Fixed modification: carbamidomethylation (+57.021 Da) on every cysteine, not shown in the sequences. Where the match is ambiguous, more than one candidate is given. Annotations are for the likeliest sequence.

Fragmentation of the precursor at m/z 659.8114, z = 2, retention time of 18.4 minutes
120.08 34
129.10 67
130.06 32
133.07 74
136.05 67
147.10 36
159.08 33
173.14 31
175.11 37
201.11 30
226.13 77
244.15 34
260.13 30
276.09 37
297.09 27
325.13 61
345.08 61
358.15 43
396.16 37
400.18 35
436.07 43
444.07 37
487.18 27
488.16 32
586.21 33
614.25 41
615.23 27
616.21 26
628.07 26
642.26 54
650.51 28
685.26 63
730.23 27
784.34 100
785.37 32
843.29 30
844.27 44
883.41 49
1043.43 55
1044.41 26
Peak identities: y_1-H2O 129.10 | y_1 147.10 | y_2-H2O 226.13 | y_2 244.15 | b_2 276.09 | y_4 358.15 | b_3 436.07 | y_5 487.18 | y_6 586.21 | parent-H2O++ 650.51 | y_7 685.26 | y_8 784.34 | y_8 M+1 785.37 | y_9 883.41 | y_10 1043.43 | y_10 M+1 1044.41
First choice: DCCVVVVEGGPK
Est. probability: 99%
Modified residues: only the fixed ones; Chemical formula: C54H91N15O19S2; Calculated monoisotopic mass: 1317.6057 Da; Mass error: +1.9 ppm; Explained intensity: 45%; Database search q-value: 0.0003; Protein match: Precursor RNA processing 3, isoform A (Prp3, Q9VW52); Stretches of unproven order: D1-C2

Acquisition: Organisms in this study: Drosophila melanogaster and Homo sapiens. The protease used was trypsin. Source instrument: Orbitrap Fusion. Fragment m/z values are accurate only to about 0.5.